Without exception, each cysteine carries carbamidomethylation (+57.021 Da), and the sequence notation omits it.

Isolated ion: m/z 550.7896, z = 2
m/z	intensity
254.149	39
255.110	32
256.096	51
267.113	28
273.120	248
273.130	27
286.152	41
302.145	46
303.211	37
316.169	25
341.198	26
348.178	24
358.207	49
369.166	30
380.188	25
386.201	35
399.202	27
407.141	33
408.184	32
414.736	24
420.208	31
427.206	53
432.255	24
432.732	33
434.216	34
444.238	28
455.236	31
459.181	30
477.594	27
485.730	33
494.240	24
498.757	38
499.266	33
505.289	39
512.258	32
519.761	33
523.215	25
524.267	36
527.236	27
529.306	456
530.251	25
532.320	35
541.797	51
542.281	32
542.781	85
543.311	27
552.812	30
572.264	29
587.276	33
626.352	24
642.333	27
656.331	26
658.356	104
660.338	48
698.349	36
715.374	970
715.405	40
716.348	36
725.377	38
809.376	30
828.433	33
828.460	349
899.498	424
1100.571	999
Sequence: SNALGEPERK, secure
PTMs: none
Calculated monoisotopic mass: 1099.5622 Da
Bond coverage: 7 of 9
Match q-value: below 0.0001
Protein: Aminotransferase, class III (BruAb1_0186, Q57FI7)
Location: 133-142
Organism: Brucella abortus
Measured neutral mass: 1099.565 Da
Order taken from the database: S1-N2, R9-K10
Interpreted peaks:
mz,ion
255.110,b3-H2O
256.096,b3-NH3
273.120,b3
286.152,int(ER)
303.211,y2
358.207,a4
386.201,b4
414.736,y7(2+)
432.255,y3
498.757,y9-NH3(2+)
529.306,y4
542.281,precursor-NH3(2+)
572.264,b6
658.356,y5
698.349,y6-NH3
715.374,y6
828.460,y7
899.498,y8
1100.571,precursor

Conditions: The sample comes from Brucella abortus. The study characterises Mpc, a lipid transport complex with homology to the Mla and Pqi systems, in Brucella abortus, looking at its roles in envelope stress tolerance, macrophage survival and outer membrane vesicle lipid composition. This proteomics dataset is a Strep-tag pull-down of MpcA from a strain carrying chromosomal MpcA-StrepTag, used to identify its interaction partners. Sample conditions: material: cell lysate; extract: Strep-tag affinity pull-down of MpcA (MagStrep XT beads). Peptides were generated by digestion with trypsin. What were the spectra measured on? timsTOF Pro.